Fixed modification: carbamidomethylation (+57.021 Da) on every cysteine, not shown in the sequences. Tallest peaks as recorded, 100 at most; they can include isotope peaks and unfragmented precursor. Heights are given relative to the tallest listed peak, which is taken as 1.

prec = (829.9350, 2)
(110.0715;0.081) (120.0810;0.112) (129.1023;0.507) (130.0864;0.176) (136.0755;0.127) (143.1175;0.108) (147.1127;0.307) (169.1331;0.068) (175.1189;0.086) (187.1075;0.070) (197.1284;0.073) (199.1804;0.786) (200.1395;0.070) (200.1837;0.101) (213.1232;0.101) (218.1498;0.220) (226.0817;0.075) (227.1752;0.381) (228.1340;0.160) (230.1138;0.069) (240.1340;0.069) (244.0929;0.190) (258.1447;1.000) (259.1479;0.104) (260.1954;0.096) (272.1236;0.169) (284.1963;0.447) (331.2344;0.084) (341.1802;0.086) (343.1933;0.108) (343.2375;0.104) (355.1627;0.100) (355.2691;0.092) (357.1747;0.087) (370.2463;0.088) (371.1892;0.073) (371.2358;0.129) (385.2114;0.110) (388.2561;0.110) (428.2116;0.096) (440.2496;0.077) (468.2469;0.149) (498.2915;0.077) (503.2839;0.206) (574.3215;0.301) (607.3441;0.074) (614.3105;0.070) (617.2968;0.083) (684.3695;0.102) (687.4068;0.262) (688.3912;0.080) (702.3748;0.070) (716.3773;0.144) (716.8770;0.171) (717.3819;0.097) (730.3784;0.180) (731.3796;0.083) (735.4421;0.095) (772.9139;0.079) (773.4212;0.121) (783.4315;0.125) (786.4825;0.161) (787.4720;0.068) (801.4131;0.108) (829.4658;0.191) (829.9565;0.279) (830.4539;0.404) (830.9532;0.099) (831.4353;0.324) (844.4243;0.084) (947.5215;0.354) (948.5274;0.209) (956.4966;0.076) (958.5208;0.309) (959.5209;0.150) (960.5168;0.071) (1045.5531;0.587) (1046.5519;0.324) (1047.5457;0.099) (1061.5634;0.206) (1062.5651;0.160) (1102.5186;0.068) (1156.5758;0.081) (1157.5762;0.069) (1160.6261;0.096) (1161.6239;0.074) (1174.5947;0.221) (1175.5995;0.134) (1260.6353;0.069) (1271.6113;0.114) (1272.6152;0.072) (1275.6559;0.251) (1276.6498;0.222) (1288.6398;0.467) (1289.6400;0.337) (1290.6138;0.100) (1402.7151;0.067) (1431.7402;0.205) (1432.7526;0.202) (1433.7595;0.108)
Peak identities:
  147.11 y_1
  260.20 y_2
  388.26 y_3
  503.28 y_4
  574.32 y_5
  687.41 y_6
  786.48 y_7
  958.52 y_9
  1045.55 y_10
  1174.59 y_11
  1288.64 y_12
  258.14 b_3
  371.24 b_4
  614.31 b_6
  1156.58 b_12
  1271.61 b_13
  129.10 y_1-H2O
  130.09 y_1-NH3
  370.25 y_3-H2O
  240.13 b_3-H2O
  468.25 b_5-NH3
  272.12 GDV internal
  357.17 INE internal
  385.21 GDVL internal
  428.21 LADQ internal
  259.15 b_3 iso1
  959.52 y_9 iso1
  960.52 y_9 iso2
  1046.55 y_10 iso1
  1157.58 b_12 iso1
  1175.60 y_11 iso1
  1272.62 b_13 iso1
  1289.64 y_12 iso1
Suggested sequence: SGLINESGDVLADQIK
Confidence: 99%
PTMs: none | Chemical formula: C70H119N19O27 | Calculated mass: 1657.8523 Da | Precursor mass error: +1.9 ppm | Explained intensity: 42% | Bonds covered: 12 of 15 | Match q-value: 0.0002 | Protein: Odorant-binding protein 11 mRNA (A0A0C5BA91) | Location: 71-86 | Species: Tenebrio molitor | Measured neutral mass: 1657.855 Da | Order not shown by the fragments: S1-L3, G8-D9
Likely also present: IIGVDVNPDKFEIAK, 2+, precursor 829.46. Ions: y_2 218.15, b_2 227.18, b_3 284.20, y_3 331.23, b_5 498.29, y_5 607.34, y_6 735.44, y_8 947.52, y_9 1061.56, y_10 1160.63, y_11 1275.66, y_13 1431.74

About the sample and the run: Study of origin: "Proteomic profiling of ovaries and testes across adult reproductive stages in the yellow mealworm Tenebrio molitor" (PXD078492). Origin (species): Tenebrio molitor. Recorded for this sample: material: ovary; time: 1 days post-eclosion. Proteins were cut into peptides with trypsin. Recorded with HCD fragmentation (instrument: Q Exactive HF).